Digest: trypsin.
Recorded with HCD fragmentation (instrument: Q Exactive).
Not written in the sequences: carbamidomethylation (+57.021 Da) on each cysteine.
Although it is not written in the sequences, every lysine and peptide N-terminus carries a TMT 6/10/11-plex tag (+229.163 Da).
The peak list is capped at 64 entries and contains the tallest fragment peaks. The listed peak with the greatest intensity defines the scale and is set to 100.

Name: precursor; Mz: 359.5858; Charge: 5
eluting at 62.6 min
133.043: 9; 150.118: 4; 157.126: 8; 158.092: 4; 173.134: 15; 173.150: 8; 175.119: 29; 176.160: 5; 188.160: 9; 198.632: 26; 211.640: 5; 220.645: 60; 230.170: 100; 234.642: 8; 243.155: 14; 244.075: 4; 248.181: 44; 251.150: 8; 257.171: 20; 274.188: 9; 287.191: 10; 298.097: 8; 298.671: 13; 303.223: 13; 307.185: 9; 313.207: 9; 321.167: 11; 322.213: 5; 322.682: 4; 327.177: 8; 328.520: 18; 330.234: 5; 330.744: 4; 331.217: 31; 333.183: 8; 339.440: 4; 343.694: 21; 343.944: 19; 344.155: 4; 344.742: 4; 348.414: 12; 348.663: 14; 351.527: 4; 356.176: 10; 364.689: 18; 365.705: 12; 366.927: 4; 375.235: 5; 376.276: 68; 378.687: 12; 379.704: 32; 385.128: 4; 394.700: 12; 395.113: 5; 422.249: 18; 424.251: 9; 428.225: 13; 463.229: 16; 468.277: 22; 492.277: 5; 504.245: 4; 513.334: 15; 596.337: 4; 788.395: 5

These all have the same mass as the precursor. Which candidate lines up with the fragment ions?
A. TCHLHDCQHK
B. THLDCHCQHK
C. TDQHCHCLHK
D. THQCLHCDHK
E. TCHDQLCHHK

Answer: D

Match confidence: 0.99
Assignments: [(230.170, "whole tag"), (376.276, "y_1"), (331.217, "b_1"), (468.277, "b_2"), (257.171, "y_2++"), (463.229, "y_5++"), (513.334, "y_2"), (298.671, "b_3++"), (303.223, "a_1"), (378.687, "b_4++"), (394.700, "y_4++"), (356.176, "prec-NH3^5"), (133.043, "imm(C(cam))"), (234.642, "b_2++"), (788.395, "y_4"), (596.337, "b_3")]